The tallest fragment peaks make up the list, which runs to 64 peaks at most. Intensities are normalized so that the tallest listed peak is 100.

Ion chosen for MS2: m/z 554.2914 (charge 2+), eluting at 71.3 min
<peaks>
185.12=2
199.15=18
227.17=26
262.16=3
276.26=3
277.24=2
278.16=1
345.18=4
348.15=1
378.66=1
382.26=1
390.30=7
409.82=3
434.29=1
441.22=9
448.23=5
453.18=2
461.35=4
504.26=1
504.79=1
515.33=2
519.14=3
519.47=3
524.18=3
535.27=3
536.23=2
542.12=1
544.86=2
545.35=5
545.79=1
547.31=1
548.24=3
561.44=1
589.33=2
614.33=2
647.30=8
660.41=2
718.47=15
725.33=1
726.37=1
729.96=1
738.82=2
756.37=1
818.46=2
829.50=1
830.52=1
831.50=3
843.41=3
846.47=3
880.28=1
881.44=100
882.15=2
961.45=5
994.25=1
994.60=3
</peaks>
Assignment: ILYAQAWDK - confident
PTMs: none; Chemical formula: C53H78N12O14; Mass error: -7.0 ppm; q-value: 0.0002; Source protein: S1 motif domain-containing protein (AB1Y20_011574, A0AB34IJT1); Residues: 174-182; Species: Prymnesium parvum; Neutral mass: 1106.568 Da; Order taken from the database: none
What each peak is: {"y2": 262.16, "y3": 448.23, "y4": 519.14, "y5": 647.30, "y6": 718.47, "y7": 881.44, "y7^2+": 441.22, "y8": 994.60, "b2": 227.17, "b3": 390.30, "b4": 461.35, "b6": 660.41, "b7": 846.47, "b8": 961.45, "a2": 199.15, "a7": 818.46, "p-H2O^2+": 545.35}

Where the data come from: The specimen is from Prymnesium parvum. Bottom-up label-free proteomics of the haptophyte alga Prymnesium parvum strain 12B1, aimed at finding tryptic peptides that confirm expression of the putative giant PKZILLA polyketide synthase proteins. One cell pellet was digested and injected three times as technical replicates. Recorded for this sample: strain: 12B1; material: lyophilized cell pellet; extract: tryptic peptides (urea/SDS lysate). Proteins were digested with trypsin. Mass spectrometer Orbitrap Fusion, fragmentation CID. The fragment scans are low resolution (about ±0.5 m/z).